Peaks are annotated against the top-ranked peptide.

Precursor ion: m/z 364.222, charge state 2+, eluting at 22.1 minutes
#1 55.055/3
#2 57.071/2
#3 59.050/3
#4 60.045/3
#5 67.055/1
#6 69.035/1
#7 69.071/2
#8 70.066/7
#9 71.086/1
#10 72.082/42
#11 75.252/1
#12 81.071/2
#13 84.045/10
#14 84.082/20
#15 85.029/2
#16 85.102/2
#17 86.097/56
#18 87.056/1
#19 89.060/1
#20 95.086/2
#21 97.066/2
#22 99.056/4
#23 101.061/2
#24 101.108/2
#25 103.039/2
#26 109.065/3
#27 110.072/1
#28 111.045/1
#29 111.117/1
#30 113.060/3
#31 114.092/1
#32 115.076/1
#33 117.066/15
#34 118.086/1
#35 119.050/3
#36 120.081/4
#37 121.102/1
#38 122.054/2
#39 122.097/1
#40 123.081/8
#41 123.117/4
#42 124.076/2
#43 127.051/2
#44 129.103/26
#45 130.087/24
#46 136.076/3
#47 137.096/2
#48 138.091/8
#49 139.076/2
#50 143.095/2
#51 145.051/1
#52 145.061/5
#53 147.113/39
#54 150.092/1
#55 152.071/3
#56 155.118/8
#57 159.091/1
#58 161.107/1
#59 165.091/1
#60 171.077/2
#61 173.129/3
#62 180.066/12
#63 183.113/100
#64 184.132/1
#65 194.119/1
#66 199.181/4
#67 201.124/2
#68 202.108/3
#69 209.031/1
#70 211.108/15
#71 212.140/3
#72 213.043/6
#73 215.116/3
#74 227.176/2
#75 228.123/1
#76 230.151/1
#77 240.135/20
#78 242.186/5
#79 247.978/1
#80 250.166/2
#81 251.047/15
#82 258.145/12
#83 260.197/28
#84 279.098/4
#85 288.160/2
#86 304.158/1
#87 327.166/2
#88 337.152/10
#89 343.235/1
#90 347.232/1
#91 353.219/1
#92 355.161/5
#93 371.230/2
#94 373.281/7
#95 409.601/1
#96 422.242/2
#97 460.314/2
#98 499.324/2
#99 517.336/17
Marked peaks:
147.113 y1 +K
260.197 y2 +L
373.281 y3 +I
460.314 y4 +S
517.336 y5 +G
211.108 b2 +[-17.0265]-QV
355.161 b4 +GS
129.103 y1-H2O
130.087 y1-NH3
242.186 y2-H2O
499.324 y5-H2O
250.166 y5-H2O++
337.152 b4-H2O
84.045 a1
183.113 a2
240.135 a3
327.166 a4
117.066 GS-CO internal
127.051 GS-H2O internal
145.061 GS internal
173.129 SI-CO internal
199.181 IL-CO internal
201.124 SI internal
227.176 IL internal
258.145 GSI internal
371.230 GSIL internal
60.045 S immonium
72.082 V immonium
84.082 K-NH3 immonium
86.097 L/I immonium
101.108 K immonium
Ranked matches:
1) [-17.0265]-QVGSILK [secure, 99%]
Calculated mass: 726.4276 Da; Cleavages seen: 5 of 6; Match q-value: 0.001; Neutral mass: 726.429 Da; Stretches of unproven order: Q1-V2

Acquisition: The sample was obtained from Nitrospira moscoviensis. Experimental condition: strain: M-1; genome: NZ_CP011801.1; material: cells; medium: NOB mineral salts medium with nitrite; setting: membrane bioreactor, steady state; extract: membrane protein fraction (DDM solubilised). Proteins were proteolysed with trypsin. Tandem mass spectra were obtained on Q Exactive.